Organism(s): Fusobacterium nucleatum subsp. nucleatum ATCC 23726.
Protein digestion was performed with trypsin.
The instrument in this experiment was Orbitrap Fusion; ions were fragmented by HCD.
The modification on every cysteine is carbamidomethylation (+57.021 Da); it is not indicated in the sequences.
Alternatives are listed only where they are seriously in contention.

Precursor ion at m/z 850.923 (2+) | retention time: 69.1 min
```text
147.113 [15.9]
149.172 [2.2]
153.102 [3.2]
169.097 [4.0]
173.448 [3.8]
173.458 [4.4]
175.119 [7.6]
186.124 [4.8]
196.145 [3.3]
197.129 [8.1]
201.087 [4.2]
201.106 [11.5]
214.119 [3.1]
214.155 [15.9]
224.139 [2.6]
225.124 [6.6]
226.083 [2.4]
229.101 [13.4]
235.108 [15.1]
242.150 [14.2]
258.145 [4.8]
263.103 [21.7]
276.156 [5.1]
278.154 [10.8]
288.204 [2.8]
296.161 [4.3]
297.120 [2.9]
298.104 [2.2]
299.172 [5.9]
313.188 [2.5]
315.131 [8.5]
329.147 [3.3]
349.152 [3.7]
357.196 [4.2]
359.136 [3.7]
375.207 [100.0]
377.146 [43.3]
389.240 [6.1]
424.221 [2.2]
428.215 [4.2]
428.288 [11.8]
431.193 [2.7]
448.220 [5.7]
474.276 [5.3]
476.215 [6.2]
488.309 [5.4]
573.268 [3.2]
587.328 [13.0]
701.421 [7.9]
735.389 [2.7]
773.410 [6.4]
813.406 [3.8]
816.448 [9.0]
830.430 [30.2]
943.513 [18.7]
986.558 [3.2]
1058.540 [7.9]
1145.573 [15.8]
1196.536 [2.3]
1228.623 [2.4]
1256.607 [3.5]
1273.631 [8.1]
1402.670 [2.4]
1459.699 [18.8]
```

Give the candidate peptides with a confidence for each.
1. IQGEQSDIGWGNQIR: 99%

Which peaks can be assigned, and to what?
175.12: y1, 214.16: a2, 224.14: b2-H2O, 225.12: b2-NH3, 242.15: b2, 288.20: y2, 297.12: internal-QGE-H2O, 299.17: b3, 315.13: internal-QGE, 357.20: internal-IGW, 428.22: b4, 587.33: y5, 773.41: y6, 813.41: y7-NH3, 830.43: y7, 943.51: y8, 1058.54: y9, 1145.57: y10, 1256.61: y11-NH3, 1273.63: y11, 1402.67: y12, 1459.70: y13

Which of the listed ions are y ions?
y1, y2, y5, y6, y7, y8, y9, y10, y11, y12 and y13.